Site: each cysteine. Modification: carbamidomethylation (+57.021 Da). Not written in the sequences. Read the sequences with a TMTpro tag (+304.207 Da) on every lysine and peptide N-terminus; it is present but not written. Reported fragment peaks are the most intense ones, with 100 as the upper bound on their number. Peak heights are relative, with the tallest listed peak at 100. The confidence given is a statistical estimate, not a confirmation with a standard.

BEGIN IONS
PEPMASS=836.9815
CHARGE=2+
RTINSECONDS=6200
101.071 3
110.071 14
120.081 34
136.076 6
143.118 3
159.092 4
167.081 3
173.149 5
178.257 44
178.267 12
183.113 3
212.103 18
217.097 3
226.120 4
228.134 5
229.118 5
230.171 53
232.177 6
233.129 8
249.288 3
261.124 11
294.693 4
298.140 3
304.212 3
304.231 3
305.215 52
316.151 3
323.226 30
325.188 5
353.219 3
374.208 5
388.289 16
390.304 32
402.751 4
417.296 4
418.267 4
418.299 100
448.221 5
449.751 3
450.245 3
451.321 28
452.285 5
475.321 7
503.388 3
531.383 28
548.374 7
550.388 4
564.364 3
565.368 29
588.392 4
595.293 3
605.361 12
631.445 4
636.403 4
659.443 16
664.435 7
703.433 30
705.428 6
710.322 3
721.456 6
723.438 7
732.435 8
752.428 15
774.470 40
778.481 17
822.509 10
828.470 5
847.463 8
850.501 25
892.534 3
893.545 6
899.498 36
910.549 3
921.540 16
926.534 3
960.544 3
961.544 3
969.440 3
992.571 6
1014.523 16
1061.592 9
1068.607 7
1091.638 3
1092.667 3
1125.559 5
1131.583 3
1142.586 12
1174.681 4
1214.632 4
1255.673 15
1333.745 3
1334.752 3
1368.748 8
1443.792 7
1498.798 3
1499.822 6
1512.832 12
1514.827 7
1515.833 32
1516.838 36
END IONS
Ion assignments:
ion	m/z
y1 +K	451.321
y3 +N(-17.03)G	605.361
y4 +F	752.428
y5 +F	899.498
y6 +D	1014.523
y7 +Q	1142.586
y8 +L	1255.673
b1 +L	418.299
b2 +L	531.383
b3 +Q	659.443
b4 +D	774.470
b5 +F	921.540
b6 +F	1068.607
y7-NH3	1125.559
a1	390.304
a2	503.388
a3	631.445
a5	893.545
precursor-NH3++	828.470
immonium Q	101.071
immonium F	120.081
intact tag	305.215
Likeliest peptide: LLQDFFN(-17.03)GK
Conf.: more likely than not
Lower-ranked matches: none
Precursor neutral mass: 1671.948 Da

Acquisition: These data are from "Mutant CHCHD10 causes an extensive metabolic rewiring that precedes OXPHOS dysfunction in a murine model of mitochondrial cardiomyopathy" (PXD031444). Sample origin: Mus musculus. The sample: material: heart. For digestion, trypsin was used. Mass spectrometer: Orbitrap Fusion Lumos. Fragmentation method: HCD.